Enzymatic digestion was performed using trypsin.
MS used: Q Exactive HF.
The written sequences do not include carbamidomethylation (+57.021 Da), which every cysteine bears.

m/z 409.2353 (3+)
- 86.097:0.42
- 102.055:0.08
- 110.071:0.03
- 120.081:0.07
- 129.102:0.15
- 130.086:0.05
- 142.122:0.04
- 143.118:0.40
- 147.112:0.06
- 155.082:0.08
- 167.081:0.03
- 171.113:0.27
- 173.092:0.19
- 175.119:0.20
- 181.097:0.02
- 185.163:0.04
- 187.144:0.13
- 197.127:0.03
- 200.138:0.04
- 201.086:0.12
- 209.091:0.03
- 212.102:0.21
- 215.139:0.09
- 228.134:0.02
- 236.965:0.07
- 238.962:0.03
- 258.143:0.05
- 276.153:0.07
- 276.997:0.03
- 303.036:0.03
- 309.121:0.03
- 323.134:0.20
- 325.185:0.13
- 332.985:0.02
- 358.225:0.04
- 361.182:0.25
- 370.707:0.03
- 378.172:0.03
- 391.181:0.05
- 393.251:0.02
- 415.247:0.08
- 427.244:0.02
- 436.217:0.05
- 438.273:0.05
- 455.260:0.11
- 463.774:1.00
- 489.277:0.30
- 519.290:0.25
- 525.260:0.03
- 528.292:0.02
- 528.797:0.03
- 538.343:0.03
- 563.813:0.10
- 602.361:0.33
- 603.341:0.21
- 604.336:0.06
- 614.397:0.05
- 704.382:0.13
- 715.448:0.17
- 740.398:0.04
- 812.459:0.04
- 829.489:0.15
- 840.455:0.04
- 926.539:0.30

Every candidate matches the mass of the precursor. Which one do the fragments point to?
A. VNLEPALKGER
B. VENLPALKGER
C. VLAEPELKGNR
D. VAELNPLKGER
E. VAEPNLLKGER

It is E, VAEPNLLKGER. How many b and y ions does each candidate match? 6 for A, 6 for B, 2 for C, 10 for D and 14 for E.

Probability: 99%
Assigned peaks: imm L/I at 86.097, imm E at 102.055, a2 at 143.118, b2 at 171.113, int AE-CO at 173.092, y1 at 175.119, y3++ at 181.097, int NL-CO at 200.138, int AE at 201.086, int PN at 212.102, int NL at 228.134, int PNL at 325.185, y6++ at 358.225, y3 at 361.182, y7++ at 415.247, int PNLL at 438.273, y8-NH3++ at 455.260, y8++ at 463.774, y4 at 489.277, y9-H2O++ at 519.290, y9++ at 528.292, y9++ iso1 at 528.797, y10++ at 563.813, y5 at 602.361, y6 at 715.448, y7-NH3 at 812.459, y7 at 829.489, y8 at 926.539